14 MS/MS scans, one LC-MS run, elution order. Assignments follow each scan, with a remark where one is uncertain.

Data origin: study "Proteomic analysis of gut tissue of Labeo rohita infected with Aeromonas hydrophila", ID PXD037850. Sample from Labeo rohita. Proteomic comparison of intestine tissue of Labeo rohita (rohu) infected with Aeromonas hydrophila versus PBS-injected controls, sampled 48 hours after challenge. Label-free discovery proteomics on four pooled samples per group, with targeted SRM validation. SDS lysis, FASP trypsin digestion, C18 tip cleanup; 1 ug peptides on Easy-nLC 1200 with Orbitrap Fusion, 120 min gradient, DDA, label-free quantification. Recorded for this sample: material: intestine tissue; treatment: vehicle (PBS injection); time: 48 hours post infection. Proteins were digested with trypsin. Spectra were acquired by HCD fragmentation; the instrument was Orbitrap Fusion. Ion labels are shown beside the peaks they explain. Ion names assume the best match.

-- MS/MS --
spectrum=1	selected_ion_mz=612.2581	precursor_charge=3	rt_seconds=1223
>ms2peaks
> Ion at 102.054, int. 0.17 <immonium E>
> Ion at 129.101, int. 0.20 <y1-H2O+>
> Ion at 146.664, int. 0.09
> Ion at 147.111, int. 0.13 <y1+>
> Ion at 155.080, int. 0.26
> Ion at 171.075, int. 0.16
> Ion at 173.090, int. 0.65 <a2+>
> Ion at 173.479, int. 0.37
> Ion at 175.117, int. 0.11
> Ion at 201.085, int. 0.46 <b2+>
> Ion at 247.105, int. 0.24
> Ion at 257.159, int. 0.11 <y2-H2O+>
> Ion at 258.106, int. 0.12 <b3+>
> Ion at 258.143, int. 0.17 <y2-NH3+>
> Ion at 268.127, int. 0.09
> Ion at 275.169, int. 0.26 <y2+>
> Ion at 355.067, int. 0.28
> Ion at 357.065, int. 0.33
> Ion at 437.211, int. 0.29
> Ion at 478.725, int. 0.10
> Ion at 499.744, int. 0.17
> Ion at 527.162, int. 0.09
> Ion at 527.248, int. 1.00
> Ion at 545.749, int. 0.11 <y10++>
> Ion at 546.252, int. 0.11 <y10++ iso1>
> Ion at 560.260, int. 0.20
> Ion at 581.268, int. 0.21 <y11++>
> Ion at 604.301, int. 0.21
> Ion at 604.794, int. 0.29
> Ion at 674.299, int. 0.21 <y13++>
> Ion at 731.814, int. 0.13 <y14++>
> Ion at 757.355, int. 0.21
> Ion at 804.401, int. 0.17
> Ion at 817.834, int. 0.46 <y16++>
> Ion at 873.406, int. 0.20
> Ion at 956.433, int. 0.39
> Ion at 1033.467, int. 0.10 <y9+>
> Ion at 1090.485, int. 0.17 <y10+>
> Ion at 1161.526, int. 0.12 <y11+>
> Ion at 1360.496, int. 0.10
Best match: AEGDN(deam)GEAGGEEEKADQK
Confidence in the match: high, 90%
Calculated mass: 1833.7501 Da
Explained intensity: 42%

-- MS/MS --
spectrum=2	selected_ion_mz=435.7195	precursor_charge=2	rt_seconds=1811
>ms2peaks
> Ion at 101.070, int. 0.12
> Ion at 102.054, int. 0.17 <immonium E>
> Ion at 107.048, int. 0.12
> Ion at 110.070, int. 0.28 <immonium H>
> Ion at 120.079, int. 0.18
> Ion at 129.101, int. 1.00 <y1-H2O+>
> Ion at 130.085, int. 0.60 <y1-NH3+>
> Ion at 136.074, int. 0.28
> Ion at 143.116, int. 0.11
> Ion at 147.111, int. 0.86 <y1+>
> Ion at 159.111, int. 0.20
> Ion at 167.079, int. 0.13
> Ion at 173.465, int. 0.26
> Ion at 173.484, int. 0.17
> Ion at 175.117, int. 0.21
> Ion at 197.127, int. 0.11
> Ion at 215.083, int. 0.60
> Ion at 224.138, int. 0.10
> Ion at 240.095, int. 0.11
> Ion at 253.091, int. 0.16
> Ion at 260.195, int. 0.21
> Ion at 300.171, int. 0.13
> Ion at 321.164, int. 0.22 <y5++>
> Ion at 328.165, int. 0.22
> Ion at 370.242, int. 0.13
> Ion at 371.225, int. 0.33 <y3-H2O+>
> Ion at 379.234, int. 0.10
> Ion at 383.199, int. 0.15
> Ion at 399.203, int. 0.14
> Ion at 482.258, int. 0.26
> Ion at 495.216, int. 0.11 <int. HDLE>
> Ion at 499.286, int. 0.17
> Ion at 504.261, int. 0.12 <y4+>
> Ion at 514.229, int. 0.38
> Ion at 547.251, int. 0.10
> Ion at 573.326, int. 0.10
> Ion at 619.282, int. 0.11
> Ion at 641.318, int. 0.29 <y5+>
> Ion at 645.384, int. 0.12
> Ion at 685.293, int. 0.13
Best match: (carb)-SVHDLEK
Confidence in the match: moderate, 80%
Other contenders: something else (very low, 20%)

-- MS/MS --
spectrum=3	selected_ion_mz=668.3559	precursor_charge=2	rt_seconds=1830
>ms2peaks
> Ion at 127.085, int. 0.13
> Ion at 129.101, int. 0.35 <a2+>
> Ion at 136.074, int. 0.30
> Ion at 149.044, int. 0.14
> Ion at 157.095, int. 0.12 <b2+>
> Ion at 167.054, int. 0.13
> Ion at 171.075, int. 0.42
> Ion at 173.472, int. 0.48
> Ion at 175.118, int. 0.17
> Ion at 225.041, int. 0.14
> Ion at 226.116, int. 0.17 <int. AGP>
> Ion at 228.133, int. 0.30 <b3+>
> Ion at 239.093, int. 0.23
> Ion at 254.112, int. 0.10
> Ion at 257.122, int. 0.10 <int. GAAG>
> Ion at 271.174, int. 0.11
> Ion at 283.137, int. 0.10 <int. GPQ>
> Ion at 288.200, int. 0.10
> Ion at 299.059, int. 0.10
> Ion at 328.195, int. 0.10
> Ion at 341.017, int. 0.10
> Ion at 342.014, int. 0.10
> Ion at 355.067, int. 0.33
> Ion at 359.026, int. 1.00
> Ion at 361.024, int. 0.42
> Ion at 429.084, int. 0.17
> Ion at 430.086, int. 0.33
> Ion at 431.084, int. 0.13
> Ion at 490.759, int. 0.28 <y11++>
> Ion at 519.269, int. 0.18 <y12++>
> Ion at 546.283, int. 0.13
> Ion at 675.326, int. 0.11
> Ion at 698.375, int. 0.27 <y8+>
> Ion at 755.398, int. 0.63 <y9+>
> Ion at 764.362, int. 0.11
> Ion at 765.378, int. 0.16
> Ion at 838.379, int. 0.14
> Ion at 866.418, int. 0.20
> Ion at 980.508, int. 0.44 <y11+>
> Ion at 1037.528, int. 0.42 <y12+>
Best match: VGAAGPQGPAGATGPK
Confidence in the match: high, 90%
Calculated mass: 1334.6943 Da
Explained intensity: 35%
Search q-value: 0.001

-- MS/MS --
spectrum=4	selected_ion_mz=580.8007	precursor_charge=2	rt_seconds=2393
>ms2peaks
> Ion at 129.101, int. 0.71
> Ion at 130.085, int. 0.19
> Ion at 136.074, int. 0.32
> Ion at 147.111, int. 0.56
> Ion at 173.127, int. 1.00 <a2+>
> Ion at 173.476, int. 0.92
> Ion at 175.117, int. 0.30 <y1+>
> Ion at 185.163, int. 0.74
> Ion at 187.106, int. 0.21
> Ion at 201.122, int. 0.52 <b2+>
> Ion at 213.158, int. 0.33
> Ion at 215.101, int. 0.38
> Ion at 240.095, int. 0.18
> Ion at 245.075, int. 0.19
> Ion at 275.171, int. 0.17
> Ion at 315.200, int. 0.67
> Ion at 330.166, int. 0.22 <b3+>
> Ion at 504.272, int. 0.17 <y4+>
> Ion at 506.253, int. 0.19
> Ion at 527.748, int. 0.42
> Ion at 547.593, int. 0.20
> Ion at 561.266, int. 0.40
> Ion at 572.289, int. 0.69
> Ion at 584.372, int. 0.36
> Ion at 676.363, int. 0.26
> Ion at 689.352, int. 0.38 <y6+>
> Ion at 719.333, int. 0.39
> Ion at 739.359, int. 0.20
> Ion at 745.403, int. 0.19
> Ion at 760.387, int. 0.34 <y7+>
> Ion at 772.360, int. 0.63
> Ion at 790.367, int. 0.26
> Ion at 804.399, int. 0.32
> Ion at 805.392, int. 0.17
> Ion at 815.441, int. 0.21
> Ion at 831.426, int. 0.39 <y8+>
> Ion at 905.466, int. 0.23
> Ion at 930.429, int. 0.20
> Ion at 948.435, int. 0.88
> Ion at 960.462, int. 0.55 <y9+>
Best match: SLEAANASLER
Confidence in the match: high, 90%
Calculated mass: 1159.5833 Da
Explained intensity: 25%

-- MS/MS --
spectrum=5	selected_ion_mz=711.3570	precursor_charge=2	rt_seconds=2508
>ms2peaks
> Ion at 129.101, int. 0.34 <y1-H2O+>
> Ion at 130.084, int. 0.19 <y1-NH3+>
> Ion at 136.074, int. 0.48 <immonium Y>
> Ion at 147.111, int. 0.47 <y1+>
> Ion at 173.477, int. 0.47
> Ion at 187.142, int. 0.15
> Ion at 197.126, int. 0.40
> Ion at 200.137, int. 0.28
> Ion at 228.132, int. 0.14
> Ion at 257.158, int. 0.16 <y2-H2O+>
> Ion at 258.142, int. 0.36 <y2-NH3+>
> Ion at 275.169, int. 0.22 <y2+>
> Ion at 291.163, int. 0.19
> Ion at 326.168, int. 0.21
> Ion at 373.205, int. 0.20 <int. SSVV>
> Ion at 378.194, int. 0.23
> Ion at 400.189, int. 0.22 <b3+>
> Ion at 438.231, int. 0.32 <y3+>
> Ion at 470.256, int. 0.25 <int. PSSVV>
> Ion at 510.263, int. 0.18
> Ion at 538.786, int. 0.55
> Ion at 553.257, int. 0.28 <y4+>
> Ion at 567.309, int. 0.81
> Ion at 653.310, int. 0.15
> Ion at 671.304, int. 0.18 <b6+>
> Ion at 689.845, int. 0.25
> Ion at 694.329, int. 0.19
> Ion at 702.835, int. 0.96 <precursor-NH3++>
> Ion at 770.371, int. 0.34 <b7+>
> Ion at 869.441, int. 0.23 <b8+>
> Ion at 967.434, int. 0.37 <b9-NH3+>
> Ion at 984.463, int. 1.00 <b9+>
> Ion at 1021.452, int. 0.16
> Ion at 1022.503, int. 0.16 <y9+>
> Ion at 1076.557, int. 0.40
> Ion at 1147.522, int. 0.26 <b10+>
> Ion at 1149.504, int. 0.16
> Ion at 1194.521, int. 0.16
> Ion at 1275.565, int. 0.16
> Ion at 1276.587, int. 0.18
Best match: (carb)-RAEPSSVVDYQK
Confidence in the match: moderate, 65%
Other contenders: something else (very low, 35%)

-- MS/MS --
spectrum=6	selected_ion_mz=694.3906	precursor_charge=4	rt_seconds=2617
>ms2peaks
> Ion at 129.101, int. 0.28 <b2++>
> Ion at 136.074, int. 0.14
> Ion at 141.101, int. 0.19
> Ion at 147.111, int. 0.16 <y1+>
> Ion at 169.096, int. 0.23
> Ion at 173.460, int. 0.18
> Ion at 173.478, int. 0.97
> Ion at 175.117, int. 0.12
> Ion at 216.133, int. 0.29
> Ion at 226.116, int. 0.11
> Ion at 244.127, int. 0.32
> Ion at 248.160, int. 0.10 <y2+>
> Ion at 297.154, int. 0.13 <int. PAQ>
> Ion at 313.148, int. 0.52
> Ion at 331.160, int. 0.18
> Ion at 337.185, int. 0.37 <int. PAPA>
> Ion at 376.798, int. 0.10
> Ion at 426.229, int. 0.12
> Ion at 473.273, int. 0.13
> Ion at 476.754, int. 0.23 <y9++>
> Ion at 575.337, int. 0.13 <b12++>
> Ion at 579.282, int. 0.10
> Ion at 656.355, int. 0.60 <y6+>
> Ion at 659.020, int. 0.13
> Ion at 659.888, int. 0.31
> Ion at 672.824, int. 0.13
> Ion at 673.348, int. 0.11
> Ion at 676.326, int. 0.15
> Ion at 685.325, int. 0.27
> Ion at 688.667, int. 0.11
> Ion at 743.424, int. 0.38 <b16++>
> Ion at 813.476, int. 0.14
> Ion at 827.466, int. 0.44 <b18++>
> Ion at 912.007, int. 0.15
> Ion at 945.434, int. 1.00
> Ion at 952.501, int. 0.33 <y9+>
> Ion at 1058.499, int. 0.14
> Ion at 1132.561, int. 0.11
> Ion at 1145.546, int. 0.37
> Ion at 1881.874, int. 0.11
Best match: KKPPPPPAPAPAPAPAPAPAPAQPPVDTK at M+1
Confidence in the match: high, 90%
Calculated mass: 2772.5327 Da
Explained intensity: 31%
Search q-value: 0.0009

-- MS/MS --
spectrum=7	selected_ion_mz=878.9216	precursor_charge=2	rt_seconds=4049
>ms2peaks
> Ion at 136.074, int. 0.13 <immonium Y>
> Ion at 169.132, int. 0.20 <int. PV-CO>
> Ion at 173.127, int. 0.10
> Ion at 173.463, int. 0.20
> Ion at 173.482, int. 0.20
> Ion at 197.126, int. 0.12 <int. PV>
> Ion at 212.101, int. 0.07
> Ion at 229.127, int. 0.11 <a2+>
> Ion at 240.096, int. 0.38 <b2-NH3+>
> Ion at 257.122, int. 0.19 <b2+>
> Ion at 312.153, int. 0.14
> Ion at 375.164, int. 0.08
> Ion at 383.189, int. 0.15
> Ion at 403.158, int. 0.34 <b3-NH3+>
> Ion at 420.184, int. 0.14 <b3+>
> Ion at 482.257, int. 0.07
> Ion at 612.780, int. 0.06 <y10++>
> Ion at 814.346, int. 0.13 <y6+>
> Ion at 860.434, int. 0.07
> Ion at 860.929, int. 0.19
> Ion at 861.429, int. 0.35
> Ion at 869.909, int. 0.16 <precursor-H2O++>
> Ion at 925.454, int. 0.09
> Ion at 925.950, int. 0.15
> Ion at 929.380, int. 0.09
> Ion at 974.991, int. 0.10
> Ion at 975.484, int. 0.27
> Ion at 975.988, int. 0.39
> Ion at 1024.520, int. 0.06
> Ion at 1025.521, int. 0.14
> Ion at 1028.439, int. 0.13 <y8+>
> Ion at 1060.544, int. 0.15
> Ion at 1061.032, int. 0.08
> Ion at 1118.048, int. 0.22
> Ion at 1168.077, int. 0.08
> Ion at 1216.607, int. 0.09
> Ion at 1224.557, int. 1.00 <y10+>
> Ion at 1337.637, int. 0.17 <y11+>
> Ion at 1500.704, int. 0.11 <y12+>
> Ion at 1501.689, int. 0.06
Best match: (cam)-QAYLPVVDYNTC(cam)TR
Confidence in the match: very low, 30%
Other contenders: something else (moderate, 70%)

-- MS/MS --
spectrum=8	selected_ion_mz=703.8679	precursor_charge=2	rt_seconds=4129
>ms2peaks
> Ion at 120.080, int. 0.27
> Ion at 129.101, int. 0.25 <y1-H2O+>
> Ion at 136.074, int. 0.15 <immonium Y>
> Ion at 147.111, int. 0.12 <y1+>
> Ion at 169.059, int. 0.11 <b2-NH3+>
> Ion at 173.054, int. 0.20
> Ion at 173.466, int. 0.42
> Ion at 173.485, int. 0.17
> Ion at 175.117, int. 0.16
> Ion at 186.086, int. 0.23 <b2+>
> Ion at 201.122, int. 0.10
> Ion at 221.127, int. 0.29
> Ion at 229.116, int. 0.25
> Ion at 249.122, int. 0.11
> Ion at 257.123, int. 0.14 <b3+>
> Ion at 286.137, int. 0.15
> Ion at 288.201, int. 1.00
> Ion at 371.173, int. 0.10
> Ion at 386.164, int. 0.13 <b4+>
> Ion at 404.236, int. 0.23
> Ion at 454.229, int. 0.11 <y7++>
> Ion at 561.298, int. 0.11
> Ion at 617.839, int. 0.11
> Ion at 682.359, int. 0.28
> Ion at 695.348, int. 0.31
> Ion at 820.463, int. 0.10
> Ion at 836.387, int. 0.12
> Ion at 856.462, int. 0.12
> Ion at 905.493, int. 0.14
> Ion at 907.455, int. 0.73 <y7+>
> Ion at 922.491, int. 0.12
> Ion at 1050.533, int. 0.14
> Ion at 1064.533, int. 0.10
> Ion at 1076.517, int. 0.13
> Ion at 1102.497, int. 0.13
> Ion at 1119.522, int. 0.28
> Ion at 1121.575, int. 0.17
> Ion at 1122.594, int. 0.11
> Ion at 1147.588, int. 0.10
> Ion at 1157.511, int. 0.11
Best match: GQAEIPC(cam)LYNLK at M+1
Confidence in the match: moderate, 70%
Other contenders: something else (very low, 30%)

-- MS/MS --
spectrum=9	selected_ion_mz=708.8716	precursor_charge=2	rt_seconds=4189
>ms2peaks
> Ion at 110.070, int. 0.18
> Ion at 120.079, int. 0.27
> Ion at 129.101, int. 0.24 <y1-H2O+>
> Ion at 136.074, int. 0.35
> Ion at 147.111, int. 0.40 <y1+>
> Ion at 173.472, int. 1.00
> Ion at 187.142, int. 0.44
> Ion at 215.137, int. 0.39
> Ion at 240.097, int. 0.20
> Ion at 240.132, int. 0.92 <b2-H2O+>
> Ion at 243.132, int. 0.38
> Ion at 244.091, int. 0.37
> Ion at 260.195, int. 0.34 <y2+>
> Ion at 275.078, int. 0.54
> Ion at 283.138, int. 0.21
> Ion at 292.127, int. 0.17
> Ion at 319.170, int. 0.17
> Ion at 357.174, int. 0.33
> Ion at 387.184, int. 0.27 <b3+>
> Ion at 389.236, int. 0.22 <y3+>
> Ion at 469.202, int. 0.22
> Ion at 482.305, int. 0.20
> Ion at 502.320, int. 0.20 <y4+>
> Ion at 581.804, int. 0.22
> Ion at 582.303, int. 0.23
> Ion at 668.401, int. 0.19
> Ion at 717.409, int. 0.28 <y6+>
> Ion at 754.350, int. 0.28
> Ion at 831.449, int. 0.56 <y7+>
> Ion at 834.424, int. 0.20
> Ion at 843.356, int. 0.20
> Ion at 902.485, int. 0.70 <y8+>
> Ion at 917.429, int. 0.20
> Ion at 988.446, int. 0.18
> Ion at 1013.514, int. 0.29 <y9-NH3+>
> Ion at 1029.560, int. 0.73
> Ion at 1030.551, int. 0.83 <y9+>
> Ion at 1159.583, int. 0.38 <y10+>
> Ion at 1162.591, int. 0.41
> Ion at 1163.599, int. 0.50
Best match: (carb)-TLEQANSQLELK
Confidence in the match: high, 90%
Calculated mass: 1415.7256 Da
Explained intensity: 39%
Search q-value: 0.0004

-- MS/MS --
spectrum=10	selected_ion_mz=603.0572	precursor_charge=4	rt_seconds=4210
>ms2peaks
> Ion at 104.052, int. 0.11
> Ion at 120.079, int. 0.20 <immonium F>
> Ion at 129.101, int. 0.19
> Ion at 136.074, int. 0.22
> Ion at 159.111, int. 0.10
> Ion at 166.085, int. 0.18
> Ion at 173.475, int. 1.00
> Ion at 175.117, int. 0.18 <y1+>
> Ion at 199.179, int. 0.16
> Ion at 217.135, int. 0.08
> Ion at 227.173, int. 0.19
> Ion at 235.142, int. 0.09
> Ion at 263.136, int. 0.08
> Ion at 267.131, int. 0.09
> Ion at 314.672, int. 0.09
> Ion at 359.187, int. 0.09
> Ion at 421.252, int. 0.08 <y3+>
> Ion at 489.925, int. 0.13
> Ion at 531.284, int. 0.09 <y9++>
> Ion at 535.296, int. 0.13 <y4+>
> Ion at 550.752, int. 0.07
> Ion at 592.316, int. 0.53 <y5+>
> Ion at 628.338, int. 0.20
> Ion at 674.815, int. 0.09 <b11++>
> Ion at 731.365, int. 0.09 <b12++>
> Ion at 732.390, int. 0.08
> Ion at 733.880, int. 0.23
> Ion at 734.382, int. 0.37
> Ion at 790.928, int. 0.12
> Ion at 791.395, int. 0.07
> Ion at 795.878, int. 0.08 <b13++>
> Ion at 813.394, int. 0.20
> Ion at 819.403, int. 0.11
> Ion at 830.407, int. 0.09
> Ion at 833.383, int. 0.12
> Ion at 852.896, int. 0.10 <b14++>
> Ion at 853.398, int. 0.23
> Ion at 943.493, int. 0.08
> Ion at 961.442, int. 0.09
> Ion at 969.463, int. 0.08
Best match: KINN(deam)SPQNWHQLENIGNFVR
Confidence in the match: very low, 30%
Other contenders: KIN(deam)NSPQNWHQLENIGNFVR (very low, 25%); KINNSPQN(deam)WHQLENIGNFVR (very low, 25%); something else (very low, 20%)
Too few site-determining ions to place the modification firmly.

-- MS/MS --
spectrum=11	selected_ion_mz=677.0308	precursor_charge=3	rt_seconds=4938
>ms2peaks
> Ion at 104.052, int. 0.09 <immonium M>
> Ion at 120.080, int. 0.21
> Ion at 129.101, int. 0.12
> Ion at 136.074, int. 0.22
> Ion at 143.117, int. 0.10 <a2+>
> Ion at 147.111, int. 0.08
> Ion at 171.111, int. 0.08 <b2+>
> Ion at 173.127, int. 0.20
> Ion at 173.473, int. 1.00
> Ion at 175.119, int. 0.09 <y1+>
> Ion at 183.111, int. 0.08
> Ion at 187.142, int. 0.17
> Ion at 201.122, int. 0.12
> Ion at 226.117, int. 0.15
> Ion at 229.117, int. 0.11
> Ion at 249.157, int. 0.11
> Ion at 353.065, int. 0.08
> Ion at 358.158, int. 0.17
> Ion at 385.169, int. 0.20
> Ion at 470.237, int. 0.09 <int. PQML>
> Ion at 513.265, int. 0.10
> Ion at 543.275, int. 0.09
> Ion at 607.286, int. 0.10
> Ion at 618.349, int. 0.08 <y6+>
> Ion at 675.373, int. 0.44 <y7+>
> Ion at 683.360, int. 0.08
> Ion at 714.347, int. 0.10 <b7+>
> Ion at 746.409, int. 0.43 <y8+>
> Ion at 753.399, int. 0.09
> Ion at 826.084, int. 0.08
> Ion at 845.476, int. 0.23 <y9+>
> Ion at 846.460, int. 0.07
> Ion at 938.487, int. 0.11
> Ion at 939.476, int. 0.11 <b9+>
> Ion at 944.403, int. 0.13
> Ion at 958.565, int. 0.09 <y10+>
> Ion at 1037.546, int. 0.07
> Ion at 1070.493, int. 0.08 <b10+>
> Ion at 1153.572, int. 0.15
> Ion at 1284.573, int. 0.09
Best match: VAMANVQPQMLVAGATSIAR at M+1
Confidence in the match: high, 90%
Calculated mass: 2027.0656 Da
Explained intensity: 32%
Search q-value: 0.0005

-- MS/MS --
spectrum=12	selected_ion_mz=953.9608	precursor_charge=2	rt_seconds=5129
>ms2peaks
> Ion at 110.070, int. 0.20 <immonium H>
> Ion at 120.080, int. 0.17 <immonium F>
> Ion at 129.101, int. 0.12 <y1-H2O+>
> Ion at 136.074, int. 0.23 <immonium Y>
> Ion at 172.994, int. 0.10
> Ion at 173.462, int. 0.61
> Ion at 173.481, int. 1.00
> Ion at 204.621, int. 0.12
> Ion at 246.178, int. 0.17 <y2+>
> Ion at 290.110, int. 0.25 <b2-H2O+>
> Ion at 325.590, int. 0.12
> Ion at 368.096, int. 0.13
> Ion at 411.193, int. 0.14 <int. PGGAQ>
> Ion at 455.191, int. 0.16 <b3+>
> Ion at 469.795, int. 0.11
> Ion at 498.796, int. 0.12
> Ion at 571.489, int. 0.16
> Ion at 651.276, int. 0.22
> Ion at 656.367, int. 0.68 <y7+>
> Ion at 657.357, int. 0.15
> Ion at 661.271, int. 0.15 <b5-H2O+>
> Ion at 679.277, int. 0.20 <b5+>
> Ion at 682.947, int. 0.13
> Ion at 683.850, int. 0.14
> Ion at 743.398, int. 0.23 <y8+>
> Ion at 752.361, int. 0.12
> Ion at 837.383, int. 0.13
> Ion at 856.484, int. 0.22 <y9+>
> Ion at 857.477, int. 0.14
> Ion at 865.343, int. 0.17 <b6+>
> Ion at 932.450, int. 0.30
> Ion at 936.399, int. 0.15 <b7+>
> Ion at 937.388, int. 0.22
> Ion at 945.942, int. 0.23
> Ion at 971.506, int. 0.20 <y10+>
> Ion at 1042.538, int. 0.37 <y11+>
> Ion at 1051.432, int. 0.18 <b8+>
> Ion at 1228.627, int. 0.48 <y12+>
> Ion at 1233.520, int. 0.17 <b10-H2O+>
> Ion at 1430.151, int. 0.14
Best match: (carb)-TYFSHWADLSPGGAQVK
Confidence in the match: high, 90%
Calculated mass: 1905.9010 Da
Explained intensity: 51%
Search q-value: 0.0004

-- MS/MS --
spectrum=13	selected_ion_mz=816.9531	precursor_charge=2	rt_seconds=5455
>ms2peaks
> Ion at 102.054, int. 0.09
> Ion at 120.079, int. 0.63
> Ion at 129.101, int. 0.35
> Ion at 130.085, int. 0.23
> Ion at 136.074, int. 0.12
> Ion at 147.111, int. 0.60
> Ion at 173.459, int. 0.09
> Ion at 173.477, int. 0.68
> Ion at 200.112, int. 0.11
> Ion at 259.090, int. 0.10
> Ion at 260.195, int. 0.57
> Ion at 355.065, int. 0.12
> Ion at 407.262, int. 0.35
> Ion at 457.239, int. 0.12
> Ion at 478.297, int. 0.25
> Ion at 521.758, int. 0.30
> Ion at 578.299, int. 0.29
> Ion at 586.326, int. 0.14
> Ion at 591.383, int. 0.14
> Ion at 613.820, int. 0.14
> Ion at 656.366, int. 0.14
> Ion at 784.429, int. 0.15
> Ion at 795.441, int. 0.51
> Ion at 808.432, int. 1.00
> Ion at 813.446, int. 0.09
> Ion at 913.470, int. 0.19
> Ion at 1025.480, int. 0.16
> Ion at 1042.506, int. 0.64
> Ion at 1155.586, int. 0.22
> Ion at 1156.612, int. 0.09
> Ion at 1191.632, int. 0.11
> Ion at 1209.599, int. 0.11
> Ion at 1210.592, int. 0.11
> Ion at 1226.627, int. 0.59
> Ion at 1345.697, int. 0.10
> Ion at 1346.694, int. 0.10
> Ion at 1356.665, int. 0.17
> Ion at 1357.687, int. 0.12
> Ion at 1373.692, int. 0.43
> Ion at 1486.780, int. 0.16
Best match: not identified

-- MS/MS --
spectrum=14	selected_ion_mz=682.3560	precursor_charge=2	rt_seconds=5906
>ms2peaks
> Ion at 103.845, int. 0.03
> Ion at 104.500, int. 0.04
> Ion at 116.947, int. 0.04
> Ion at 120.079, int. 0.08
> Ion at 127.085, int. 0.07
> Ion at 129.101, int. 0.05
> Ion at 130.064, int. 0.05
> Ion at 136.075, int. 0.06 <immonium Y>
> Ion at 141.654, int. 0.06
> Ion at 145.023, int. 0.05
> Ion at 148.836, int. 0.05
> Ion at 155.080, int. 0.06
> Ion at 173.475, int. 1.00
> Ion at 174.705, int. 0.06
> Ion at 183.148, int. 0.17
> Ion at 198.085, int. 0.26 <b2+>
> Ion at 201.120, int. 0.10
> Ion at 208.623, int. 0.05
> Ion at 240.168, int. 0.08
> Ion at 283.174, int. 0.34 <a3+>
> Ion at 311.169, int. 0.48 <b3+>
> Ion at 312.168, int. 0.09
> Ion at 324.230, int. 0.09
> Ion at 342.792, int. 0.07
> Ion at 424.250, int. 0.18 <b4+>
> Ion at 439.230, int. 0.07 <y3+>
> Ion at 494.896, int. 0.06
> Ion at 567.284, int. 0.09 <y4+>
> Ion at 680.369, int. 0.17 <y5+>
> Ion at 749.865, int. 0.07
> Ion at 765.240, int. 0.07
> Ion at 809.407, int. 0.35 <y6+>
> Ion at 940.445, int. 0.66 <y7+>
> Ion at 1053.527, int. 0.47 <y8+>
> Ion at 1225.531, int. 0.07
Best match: (carb)-GPILMELQTYR
Confidence in the match: high, 90%
Calculated mass: 1362.6966 Da
Explained intensity: 55%